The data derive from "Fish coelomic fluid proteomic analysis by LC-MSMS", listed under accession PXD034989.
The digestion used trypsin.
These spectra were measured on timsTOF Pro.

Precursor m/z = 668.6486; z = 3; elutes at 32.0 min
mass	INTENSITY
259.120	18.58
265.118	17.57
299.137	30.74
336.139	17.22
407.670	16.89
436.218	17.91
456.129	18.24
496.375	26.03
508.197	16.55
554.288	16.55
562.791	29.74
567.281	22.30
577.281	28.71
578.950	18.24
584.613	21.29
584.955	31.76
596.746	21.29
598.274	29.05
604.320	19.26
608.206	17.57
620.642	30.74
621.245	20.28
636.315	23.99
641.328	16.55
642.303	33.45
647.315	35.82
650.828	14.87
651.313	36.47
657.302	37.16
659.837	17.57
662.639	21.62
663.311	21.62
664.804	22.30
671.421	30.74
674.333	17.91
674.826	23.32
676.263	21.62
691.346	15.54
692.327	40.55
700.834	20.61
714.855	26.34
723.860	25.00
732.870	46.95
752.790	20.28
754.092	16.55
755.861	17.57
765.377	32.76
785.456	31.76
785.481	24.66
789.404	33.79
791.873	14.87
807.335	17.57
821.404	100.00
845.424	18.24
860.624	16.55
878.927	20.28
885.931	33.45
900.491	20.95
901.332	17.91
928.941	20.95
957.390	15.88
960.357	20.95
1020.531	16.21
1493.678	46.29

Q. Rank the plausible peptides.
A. M(ox)SQLEQM(ox)SHDNGNLVLR
Confidence in the match: 99%

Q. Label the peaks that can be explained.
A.
| m/z | ion |
|---|---|
| 554.288 | y10-NH3++ |
| 562.791 | y10++ |
| 636.315 | y11++ |
| 647.315 | parent-CH4SO+++ |
| 662.639 | parent-H2O+++ |
| 671.421 | y6 |
| 691.346 | y12-H2O++ |
| 752.790 | b13++ |
| 755.861 | y13-H2O++ |
| 785.456 | y7 |
| 789.404 | y14-CH4SO++ |
| 821.404 | y14++ |
| 900.491 | y8 |
| 928.941 | y16++ |
| 1020.531 | y9-NH3 |

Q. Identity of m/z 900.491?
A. The peak at m/z 900.491 is y8: the last 8 residues (DNGNLVLR), charge 1+.

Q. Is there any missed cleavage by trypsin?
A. No, none.

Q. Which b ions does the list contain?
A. b13.

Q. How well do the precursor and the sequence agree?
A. Calc. m/z 668.6473, error +1.9 ppm.